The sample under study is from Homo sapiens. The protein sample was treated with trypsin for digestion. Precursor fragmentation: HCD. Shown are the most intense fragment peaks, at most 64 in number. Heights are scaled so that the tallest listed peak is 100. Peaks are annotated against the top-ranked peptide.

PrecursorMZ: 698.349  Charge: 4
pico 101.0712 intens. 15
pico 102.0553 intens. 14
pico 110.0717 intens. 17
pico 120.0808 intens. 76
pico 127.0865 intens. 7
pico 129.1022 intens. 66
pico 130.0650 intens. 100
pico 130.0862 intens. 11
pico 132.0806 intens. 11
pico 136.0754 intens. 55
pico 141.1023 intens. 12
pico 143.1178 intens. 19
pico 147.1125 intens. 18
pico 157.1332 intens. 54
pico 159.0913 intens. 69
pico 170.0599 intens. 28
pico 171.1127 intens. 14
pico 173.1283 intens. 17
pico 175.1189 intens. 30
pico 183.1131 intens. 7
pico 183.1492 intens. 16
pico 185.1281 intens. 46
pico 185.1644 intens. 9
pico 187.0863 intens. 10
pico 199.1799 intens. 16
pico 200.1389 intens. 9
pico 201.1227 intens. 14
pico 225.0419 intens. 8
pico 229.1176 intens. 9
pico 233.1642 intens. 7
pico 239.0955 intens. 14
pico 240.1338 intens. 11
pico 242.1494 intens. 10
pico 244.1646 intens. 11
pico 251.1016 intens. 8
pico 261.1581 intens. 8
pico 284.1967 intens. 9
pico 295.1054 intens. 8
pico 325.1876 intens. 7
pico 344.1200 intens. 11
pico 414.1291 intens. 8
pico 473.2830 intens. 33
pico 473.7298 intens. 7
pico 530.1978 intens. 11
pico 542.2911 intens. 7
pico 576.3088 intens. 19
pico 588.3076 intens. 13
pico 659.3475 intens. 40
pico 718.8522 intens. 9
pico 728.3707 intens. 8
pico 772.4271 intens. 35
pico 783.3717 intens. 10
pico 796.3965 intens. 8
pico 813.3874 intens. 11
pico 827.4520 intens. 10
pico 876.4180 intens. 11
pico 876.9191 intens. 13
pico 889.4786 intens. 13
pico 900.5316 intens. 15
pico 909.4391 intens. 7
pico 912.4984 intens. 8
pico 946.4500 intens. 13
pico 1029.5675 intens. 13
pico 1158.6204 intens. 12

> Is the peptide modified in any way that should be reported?
No reportable modification.

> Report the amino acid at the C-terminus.
Residue: arginine (R).

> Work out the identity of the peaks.
175.1189 is y1 | 473.2830 is y4 | 588.3076 is y5 | 659.3475 is y6 | 772.4271 is y7 | 900.5316 is y8 | 1029.5675 is y9 | 1158.6204 is y10 | 718.8522 is y12^2 | 783.3717 is y13^2 | 876.4180 is y14^2 | 185.1281 is b2 | 284.1967 is b3 | 813.3874 is b7 | 909.4391 is b8-NH3 | 157.1332 is a2 | 344.1200 is internal-NND | 530.1978 is internal-WNND | 101.0712 is imm. Q | 102.0553 is imm. E | 136.0754 is imm. Y | 159.0913 is imm. W | 876.9191 is y14^2 iso1

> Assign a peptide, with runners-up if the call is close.
AIVWNNDLLWEDYEEKLADQAVR
Estimated probability: 0.99

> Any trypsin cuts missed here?
Total missed: 1 (after K16).

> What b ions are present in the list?
b2, b3 and b7.

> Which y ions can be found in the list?
y1, y4, y5, y6, y7, y8, y9, y10, y12, y13 and y14.